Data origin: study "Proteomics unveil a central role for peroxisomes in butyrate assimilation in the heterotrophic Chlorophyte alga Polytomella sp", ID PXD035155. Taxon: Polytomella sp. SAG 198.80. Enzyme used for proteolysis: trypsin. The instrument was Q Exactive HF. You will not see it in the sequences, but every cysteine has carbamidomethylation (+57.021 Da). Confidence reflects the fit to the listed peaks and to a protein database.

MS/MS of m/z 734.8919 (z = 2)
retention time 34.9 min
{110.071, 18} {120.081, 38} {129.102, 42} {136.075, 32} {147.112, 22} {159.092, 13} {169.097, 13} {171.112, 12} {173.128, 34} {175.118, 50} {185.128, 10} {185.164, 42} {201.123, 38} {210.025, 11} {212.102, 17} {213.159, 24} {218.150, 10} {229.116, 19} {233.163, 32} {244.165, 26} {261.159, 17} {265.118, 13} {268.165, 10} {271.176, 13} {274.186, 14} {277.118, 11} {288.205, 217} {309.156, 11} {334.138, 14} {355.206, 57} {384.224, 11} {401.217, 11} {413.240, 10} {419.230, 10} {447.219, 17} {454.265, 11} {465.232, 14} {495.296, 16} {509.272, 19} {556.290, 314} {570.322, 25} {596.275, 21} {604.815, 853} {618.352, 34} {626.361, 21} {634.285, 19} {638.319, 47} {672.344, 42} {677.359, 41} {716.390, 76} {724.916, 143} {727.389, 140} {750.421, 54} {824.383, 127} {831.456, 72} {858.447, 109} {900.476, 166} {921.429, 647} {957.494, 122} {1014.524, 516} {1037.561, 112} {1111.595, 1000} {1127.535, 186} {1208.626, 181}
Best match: FIPPGGPSLAEDLR 99%
Mods: none | Elemental formula: C67H105N17O20 | Mass error: -2.0 ppm | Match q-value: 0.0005 | Order not shown by the fragments: F1-I2, P7-S8, L9-D12
Assigned peaks:
120.081	imm F
173.128	internal-SL-CO
175.118	y1
185.128	internal-LA
201.123	internal-SL
212.102	internal-PGG
229.116	internal-DL
233.163	a2
261.159	b2
271.176	y2-NH3
288.205	y2
309.156	internal-PPGG
509.272	internal-PGGPSL
556.290	y11(2+)
604.815	y12(2+)
716.390	y6
900.476	y8
957.494	y9
1014.524	y10
1208.626	y12